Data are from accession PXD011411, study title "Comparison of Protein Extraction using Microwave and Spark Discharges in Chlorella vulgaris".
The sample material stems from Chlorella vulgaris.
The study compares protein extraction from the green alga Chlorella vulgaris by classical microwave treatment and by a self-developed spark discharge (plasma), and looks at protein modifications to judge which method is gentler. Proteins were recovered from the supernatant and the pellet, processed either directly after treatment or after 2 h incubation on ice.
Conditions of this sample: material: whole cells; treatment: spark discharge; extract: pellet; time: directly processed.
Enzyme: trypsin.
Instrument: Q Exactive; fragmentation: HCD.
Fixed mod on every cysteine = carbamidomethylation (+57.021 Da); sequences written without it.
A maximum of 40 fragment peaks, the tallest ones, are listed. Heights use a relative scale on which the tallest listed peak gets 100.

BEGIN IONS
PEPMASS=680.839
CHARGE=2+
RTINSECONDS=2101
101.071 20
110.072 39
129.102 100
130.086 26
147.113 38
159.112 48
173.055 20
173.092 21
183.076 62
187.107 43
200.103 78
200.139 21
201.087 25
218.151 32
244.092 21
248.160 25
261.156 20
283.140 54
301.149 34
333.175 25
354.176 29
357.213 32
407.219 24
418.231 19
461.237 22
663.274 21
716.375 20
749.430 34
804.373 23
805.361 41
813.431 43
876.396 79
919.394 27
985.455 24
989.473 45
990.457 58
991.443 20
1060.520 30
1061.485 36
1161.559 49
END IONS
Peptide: AQTALAEEEAEAK
How sure: good, 90%
Calculated monoisotopic mass: 1359.6518 Da | Cleavages seen: 8 of 12 | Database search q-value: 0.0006 | Source protein: Uncharacterized protein (D9Q98_007998, A0A9D4YTV4) | Location: 405-417 | Organism: Chlorella vulgaris | Order taken from the database: A1-Q2, A10-E11
Fragment annotation:
101.071	Q immonium
129.102	y1-H2O
130.086	y1-NH3
147.113	y1
173.092	internal TA
183.076	b2-NH3
200.103	b2
200.139	y2-H2O
201.087	internal AE
218.151	y2
283.140	b3-H2O
301.149	b3
354.176	b4-H2O
357.213	internal TALA
418.231	y4
805.361	y7
876.396	y8
989.473	y9
1060.520	y10
1161.559	y11